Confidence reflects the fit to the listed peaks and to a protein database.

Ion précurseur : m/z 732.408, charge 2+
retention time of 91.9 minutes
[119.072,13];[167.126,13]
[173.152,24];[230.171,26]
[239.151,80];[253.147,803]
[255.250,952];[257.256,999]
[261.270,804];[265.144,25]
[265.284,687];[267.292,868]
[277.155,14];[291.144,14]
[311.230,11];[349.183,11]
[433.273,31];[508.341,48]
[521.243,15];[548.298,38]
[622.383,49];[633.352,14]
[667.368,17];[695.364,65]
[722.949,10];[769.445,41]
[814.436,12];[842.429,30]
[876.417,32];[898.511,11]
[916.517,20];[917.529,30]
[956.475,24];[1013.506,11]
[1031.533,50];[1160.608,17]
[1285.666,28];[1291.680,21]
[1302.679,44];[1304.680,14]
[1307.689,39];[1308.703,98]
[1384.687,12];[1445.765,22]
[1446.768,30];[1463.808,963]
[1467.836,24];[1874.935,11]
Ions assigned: 508.341 [y2] | 622.383 [y3] | 769.445 [y4] | 916.517 [y5] | 1031.533 [y6] | 433.273 [b1] | 548.298 [b2] | 695.364 [b3] | 842.429 [b4] | 956.475 [b5] | 1013.506 [b6] | 667.368 [a3] | 814.436 [a4] | 1463.808 [p]
Best match: [+304.2071]-QDFFNGK[+304.2071] [0.90]
Modifications: a TMTpro tag on the N-terminus and a TMTpro tag on K7 | Formula: C55[13C]14H104N12[15N]4O18 | Monoisotopic mass: 1462.8066 Da | Share of listed intensity explained: 19% | Bond coverage: 6 of 6 | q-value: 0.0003 | Measured neutral mass: 1462.801 Da | Peptide ends: one end was not made by the enzyme | Order not shown by the fragments: none

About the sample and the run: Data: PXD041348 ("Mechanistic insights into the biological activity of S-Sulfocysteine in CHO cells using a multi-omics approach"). Derived from Cricetulus griseus. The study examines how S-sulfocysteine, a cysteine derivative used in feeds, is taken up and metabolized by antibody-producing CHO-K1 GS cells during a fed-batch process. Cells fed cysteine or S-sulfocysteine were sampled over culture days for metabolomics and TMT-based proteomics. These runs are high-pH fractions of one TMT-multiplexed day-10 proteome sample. Experimental condition: run type: fraction series; strain: CHO-K1 GS; material: cells; extract: tryptic peptides, high pH reversed-phase fraction; fraction: fraction 3. The enzyme used for digestion was trypsin. MS/MS acquired on timsTOF Pro.